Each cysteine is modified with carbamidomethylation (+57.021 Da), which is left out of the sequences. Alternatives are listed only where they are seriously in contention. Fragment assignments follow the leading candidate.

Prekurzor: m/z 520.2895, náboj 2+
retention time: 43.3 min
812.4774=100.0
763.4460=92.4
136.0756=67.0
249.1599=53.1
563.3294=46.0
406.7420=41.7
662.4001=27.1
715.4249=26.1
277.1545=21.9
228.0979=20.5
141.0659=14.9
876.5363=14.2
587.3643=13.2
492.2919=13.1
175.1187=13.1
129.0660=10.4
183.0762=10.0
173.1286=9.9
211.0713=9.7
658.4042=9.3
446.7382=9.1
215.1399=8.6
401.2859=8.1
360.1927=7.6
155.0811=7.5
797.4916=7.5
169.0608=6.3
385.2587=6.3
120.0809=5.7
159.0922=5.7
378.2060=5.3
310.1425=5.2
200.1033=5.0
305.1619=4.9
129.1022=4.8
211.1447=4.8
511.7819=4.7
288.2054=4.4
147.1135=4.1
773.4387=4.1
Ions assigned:
175.12 y1 +R
288.21 y2 +L
401.29 y3 +I
587.36 y4 +W
658.40 y5 +A
715.42 y6 +G
812.48 y7 +P
406.74 y7²⁺
228.10 b2 +[Acetyl]-AN
211.07 b2-NH3
200.10 a2
159.09 immonium W
Call: [Acetyl]-ANPGAWILR
Confidence in the match: confident
Modifications: acetylation on the N-terminus | Formula: C48H74N14O12 | Error: +3.3 ppm | Backbone bonds with an ion: 7 of 8

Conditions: This sample is of Homo sapiens origin. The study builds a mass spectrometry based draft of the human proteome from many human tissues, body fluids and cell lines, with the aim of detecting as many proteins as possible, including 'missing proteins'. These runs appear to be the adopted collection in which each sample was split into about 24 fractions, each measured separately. The digestion used trypsin. Precursor fragmentation: HCD.